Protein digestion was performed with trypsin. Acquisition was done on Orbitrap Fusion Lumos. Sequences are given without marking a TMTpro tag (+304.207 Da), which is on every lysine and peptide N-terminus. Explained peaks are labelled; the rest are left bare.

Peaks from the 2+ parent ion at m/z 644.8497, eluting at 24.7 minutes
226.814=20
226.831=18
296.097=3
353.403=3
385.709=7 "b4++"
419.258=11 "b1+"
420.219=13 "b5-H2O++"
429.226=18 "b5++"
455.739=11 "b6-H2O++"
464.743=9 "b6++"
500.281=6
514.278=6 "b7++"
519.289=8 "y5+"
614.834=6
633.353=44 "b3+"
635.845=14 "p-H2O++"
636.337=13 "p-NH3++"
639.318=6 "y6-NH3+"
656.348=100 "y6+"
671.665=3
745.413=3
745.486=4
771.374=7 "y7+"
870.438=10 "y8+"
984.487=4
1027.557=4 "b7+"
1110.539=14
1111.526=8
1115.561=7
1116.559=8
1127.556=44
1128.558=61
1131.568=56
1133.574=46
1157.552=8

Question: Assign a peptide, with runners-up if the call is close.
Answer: NVDHSAVSR
Confidence: 99%

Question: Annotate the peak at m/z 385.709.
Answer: m/z: 385.709 | Ion: b4++ | Description: the first 4 residues (NVDH), charge 2+

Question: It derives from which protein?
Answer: Uncharacterized protein (Bd2525, Q6MK85), residues 198 to 206.